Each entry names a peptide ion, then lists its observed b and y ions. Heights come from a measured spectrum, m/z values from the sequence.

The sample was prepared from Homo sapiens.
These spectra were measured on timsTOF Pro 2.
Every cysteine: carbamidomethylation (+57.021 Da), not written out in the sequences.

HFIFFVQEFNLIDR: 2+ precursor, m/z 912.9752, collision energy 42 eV
- [285.135,31%] <b(2)>
- [290.146,59%] <y(2)>
- [545.287,43%] <b(4)>
- [630.357,35%] <y(5)>
- [906.468,29%] <y(7)>
- [919.482,100%] <b(7)>
- [1034.526,32%] <y(8)>
- [1133.595,27%] <y(9)>

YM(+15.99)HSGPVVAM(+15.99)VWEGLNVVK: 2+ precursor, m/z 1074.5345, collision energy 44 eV
- [459.293,58%] <y(4)>
- [535.197,67%] <b(4)>
- [592.218,84%] <b(5)>
- [629.398,100%] <y(6)>
- [689.271,22%] <b(6)>
- [887.408,89%] <b(8)>
- [958.445,49%] <b(9)>

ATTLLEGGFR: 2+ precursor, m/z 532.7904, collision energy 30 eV
- [274.140,17%] <b(3)>
- [379.209,16%] <y(3)>
- [387.224,4%] <b(4)>
- [436.230,48%] <y(4)>
- [500.308,17%] <b(5)>
- [565.273,39%] <y(5)>
- [629.350,4%] <b(6)>
- [678.357,100%] <y(6)>
- [791.441,43%] <y(7)>
- [892.489,32%] <y(8)>
- [993.536,4%] <y(9)>

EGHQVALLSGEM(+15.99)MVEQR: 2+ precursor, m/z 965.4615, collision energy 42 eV
- [324.130,73%] <b(3)>
- [432.220,21%] <y(3)>
- [452.189,79%] <b(4)>
- [551.257,52%] <b(5)>
- [622.294,68%] <b(6)>
- [662.329,100%] <y(5)>
- [735.378,84%] <b(7)>
- [848.462,23%] <b(8)>
- [935.495,45%] <b(9)>
- [995.428,18%] <y(8)>
- [1082.460,41%] <y(9)>